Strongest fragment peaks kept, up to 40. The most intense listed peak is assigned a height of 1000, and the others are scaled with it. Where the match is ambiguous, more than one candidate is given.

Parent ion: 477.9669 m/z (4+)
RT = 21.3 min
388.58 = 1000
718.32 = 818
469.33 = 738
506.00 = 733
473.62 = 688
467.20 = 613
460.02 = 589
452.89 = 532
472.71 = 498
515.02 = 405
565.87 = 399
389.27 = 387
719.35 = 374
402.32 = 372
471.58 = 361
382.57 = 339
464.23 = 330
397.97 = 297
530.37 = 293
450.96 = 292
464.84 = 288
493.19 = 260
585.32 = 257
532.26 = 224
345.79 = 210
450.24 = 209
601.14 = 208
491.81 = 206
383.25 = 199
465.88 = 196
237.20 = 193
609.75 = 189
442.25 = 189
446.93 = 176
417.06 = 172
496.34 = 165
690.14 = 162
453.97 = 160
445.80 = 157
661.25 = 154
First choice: HDVMAHVHTYGEQC[Carbamidomethyl]PK 0.90
Elemental formula: C81H121N25O25S2
Precursor error: -1.1 ppm
Share of listed intensity explained: 33%
Cleavages seen: 7 of 15
Taxon: Eubacterium limosum
Annotated peaks: 417.06 is b11+++ | 452.89 is y11+++ | 460.02 is b12+++ | 464.23 is b8++ | 473.62 is prec-H2O++++ | 491.81 is y8++ | 515.02 is b9++ | 532.26 is y4 | 609.75 is y10++ | 661.25 is y5 | 718.32 is y6 | 719.35 is y6 isotope

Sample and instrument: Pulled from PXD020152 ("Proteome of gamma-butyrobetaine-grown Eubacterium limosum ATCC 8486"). The sample comes from Eubacterium limosum. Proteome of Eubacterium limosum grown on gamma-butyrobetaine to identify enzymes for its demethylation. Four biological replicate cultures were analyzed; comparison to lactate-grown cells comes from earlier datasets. The sample: strain: ATCC 8486; genome: CP019962.1; material: cells; treatment: gamma-butyrobetaine as growth substrate; dose: 50 mM; medium: defined anaerobic low salt medium. Proteolytic enzyme: trypsin. Which instrument? Orbitrap Fusion. The fragment scans are low resolution (about ±0.5 m/z).